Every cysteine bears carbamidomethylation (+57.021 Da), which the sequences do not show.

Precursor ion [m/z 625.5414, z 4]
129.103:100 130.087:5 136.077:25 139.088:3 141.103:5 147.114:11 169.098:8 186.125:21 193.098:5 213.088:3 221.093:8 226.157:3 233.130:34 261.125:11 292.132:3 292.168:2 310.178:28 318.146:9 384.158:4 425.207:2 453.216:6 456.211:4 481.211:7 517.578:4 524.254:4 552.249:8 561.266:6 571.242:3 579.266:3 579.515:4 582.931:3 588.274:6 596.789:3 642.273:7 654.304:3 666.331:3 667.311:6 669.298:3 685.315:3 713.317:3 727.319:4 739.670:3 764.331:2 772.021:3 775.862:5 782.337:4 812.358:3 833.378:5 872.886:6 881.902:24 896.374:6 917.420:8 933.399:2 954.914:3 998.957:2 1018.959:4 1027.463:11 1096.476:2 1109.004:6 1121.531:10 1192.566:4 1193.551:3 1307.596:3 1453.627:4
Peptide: GKPYGYAPDDKDAPKNDNQDYK
Certainty: high
Monoisotopic mass: 2498.1350 Da; Precursor mass error: +0.6 ppm; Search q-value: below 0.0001; Organism: Trichoplusia ni; Measured neutral mass: 2498.136 Da
Annotation: {"129.103": "y1-H2O", "130.087": "y1-NH3", "136.077": "immonium Y", "147.114": "y1", "169.098": "b2-NH3", "186.125": "b2", "193.098": "internal-YG-CO", "213.088": "internal-PD", "221.093": "internal-YG", "226.157": "internal-KP", "233.130": "internal-PY-CO", "261.125": "internal-PY", "292.132": "internal-GYA", "292.168": "y2-H2O", "310.178": "y2", "318.146": "internal-PYG", "384.158": "internal-YGY", "425.207": "y3", "456.211": "internal-PDDK", "481.211": "internal-PYGY", "517.578": "y13+++", "552.249": "internal-PYGYA", "561.266": "y9++", "571.242": "internal-PDDKD", "579.266": "y20++++", "579.515": "y20++++ isotope", "588.274": "y15+++", "596.789": "b11++", "642.273": "internal-PDDKDA", "654.304": "b12++", "666.331": "b6", "667.311": "y5", "685.315": "y18+++", "739.670": "y19+++", "764.331": "y6-H2O", "772.021": "y20+++", "775.862": "y13++", "782.337": "y6", "833.378": "y14++", "881.902": "y15++", "896.374": "y7", "917.420": "y16++", "998.957": "y17++", "1018.959": "y18-NH3++", "1027.463": "y18++", "1109.004": "y19++", "1121.531": "y9", "1192.566": "b11", "1307.596": "b12"}

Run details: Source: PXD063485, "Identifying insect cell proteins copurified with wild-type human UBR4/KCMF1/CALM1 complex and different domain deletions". Taxonomy: Trichoplusia ni. The sample: strain: High Five cells; material: purified recombinant human UBR4/KCMF1/CALM1 complex with copurified insect proteins; extract: HisTrap affinity and size-exclusion purification. The protease here was trypsin. Fragmentation by HCD; spectra measured on Orbitrap Exploris 480.